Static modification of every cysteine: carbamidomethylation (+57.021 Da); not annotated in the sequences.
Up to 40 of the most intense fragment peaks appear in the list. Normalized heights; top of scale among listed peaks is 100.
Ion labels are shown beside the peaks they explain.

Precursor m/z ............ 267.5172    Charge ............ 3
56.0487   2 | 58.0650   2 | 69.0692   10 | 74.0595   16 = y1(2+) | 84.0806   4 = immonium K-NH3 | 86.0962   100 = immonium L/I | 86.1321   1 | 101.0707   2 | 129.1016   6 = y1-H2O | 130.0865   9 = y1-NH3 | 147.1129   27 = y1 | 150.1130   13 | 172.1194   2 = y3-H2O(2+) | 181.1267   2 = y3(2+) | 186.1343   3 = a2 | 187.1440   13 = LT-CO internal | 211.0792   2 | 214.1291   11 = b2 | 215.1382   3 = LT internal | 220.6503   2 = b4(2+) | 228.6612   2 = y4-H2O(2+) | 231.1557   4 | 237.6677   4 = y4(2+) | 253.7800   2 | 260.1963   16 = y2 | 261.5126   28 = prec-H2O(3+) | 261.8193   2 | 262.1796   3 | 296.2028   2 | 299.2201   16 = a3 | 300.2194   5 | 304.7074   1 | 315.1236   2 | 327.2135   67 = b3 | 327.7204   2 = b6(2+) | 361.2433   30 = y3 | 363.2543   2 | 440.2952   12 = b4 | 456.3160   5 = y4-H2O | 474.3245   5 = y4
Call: RGILTLK (98%)
Mods: none; Error: +2.2 ppm; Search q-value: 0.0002; Observed mass: 799.530 Da; Residues the ladder does not order: R1-G2

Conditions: Species: Homo sapiens. Experimental condition: material: kidney explant tissue (formalin-fixed paraffin-embedded); clinical group: diabetic kidney disease. The protein sample was treated with trypsin for digestion. Mass spectrometer 6550 iFunnel Q-TOF LC/MS, fragmentation CID.